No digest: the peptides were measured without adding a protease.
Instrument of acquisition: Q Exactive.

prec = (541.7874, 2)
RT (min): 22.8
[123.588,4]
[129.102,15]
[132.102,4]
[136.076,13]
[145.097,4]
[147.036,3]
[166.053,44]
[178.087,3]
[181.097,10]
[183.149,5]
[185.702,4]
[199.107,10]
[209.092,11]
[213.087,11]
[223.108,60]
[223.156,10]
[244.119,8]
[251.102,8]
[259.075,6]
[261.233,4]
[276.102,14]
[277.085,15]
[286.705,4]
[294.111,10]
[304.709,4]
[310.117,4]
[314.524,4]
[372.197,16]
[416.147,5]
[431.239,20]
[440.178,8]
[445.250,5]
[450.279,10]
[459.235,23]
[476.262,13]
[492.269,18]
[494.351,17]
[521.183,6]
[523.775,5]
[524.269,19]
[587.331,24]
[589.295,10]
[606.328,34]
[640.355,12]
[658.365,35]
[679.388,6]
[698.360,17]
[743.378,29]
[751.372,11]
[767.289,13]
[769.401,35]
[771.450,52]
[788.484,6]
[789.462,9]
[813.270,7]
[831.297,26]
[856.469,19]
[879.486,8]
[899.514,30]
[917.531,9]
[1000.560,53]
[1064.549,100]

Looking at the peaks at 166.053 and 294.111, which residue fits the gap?
Delta = 128.058; match: glutamine (Q) (residue mass 128.059).

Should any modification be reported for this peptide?
Yes - oxidation on M9.

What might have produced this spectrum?
EPLHKALQM[+15.9949] (99%)

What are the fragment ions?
{"y1": 166.053, "y2": 294.111, "y5": 606.328, "y6++": 372.197, "y7": 856.469, "b7": 789.462, "y2-H2O": 276.102, "y2-NH3": 277.085, "y6-CH4SO": 679.388, "b2-H2O": 209.092, "b4-H2O": 459.235, "b5-H2O": 587.331, "b6-H2O": 658.365, "b7-H2O": 771.450, "b8-H2O": 899.514, "a2": 199.107, "int LHKA": 450.279}

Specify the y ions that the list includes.
y1, y2, y5, y6 and y7.